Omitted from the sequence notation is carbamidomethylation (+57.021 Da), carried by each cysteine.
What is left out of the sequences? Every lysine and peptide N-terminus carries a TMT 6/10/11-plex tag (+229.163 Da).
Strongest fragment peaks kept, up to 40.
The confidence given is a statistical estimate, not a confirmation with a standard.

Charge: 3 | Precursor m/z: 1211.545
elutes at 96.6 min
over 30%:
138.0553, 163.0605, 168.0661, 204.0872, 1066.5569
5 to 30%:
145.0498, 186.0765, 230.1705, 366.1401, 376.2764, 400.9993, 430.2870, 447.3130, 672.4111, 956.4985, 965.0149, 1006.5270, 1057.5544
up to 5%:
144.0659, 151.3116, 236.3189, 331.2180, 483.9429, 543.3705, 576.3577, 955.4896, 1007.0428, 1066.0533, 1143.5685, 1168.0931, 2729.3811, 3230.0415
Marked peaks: 1066.5569 (Y1^2); 204.0872 (HexNAc oxonium); 138.0553 (HexNAc fragment oxonium); 168.0661 (HexNAc-2H2O oxonium); 965.0149 (Y0^2); 186.0765 (HexNAc-H2O oxonium); 956.4985 (y6 M+1); 447.3130 (y2); 230.1705 (intact tag); 376.2764 (y1); 672.4111 (b4); 430.2870 (b2); 366.1401 (HexHexNAc oxonium); 144.0659 (HexNAc fragment oxonium); 576.3577 (y3); 331.2180 (b1); 955.4896 (y6); 1143.5685 (y8); 543.3705 (b3); 1168.0931 (Y2^2)
Suggested sequence: TVLEN(HexNAc2Hex8)STSYEEAK via the M+1 peak (highly likely)
Chemical formula: C142[13C]8H245N19[15N]2O80 | Theoretical neutral mass: 3630.5958 Da | Share of listed intensity explained: 78% | Neutral mass: 3631.613 Da (M+1 peak) | Stretches of unproven order: S6-T7, S8-E10

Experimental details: The peptides come from proteins digested with trypsin. Which instrument? Q Exactive HF.